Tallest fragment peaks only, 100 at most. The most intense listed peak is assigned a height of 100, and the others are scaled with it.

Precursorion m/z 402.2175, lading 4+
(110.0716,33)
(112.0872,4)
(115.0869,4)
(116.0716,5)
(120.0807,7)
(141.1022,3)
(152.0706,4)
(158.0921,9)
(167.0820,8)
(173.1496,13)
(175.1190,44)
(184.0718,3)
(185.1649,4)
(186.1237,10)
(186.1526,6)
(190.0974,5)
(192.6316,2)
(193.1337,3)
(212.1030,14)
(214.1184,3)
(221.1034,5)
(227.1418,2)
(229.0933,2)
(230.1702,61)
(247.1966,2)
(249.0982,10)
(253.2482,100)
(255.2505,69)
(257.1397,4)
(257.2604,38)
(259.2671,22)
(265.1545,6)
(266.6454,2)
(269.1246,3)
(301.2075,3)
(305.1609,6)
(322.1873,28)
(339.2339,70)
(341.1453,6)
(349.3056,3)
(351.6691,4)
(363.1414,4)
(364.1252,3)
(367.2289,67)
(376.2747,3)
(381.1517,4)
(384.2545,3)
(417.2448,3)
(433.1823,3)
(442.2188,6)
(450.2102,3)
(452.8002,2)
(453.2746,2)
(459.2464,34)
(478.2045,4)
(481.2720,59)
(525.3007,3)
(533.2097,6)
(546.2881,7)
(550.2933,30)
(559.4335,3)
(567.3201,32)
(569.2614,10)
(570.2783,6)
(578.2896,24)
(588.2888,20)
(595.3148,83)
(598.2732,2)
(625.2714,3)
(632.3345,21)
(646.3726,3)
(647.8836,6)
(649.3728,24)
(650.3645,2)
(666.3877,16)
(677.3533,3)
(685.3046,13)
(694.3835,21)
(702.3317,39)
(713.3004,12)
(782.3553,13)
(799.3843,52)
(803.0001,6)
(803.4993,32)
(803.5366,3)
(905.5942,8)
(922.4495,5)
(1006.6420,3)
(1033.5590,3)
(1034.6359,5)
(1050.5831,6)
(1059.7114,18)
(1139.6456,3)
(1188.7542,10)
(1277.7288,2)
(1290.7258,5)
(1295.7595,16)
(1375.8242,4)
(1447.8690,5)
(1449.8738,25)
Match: (tmt)-HNNVIPNEHFR
ID confidence: 0.99
Modifications: a TMT 6/10/11-plex tag on the N-terminus
Theoretical neutral mass: 1604.8375 Da
Mass error: +2.1 ppm
Matched intensity: 56%
Bond coverage: 10 of 10
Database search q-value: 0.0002
Neutral mass: 1604.841 Da
Annotated peaks: 110.0716: imm(H); 112.0872: imm(R-NH3); 120.0807: imm(F); 158.0921: y1-NH3; 175.1190: y1; 186.1237: int. NV-CO; 212.1030: int. PN; 214.1184: int. NV; 229.0933: int. NN; 230.1702: intact tag; 305.1609: y2-NH3; 322.1873: y2; 339.2339: a1; 341.1453: int. PNE; 351.6691: y5++; 363.1414: int. NEH-H2O; 367.2289: b1; 381.1517: int. NEH; 442.2188: y3-NH3; 453.2746: a2; 459.2464: y3; 478.2045: int. PNEH; 481.2720: b2; 567.3201: a3; 570.2783: y4-H2O; 578.2896: b3-NH3; 588.2888: y4; 595.3148: b3; 625.2714: int. PNEHF; 666.3877: a4; 677.3533: b4-NH3; 685.3046: y5-NH3; 694.3835: b4; 702.3317: y5; 782.3553: y6-NH3; 799.3843: y6

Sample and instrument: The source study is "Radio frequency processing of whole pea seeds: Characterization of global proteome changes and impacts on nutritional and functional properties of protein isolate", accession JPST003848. Organism(s): Lathyrus oleraceus subsp. oleraceus. Sample details: material: seed protein isolate. Digestion was done with trypsin. Analysis was carried out on Q Exactive.